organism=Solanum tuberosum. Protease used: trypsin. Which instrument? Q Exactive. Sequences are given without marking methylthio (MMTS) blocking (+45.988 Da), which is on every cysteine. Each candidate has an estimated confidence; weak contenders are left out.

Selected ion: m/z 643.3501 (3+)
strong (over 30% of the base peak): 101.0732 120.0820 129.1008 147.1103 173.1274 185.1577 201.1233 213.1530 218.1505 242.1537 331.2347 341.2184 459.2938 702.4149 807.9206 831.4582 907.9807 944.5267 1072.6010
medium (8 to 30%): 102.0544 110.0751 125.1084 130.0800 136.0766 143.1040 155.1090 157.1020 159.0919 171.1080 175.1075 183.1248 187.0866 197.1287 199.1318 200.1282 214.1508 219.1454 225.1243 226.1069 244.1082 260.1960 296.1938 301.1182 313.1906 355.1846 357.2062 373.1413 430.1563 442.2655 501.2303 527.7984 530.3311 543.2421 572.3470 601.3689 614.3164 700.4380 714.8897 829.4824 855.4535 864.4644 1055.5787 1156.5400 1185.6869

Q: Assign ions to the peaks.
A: 218.1505 is y2, 331.2347 is y3, 459.2938 is y4, 700.4380 is y7, 829.4824 is y8, 1072.6010 is y10, 1185.6869 is y11, 714.8897 is y13++, 807.9206 is y15++, 864.4644 is y16++, 907.9807 is y17++, 201.1233 is b2, 614.3164 is b6, 129.1008 is y1-H2O, 442.2655 is y4-NH3, 1055.5787 is y10-NH3, 527.7984 is y10-H2O++, 855.4535 is y16-H2O++, 296.1938 is b3-H2O, 173.1274 is a2, 313.1906 is int(AIQ), 430.1563 is int(GENE), 102.0544 is imm(E)

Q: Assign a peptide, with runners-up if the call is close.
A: LSLGENELKDEGAIQIAK
Confidence in the match: confident, 98%
Close rivals: none close
Probable co-eluting peptide: VLQLETAAGAAIK, charge 2, m/z 642.88; its peaks: 260.1960 is y2, 341.2184 is b3, 530.3311 is y6, 601.3689 is y7, 702.4149 is y8, 831.4582 is y9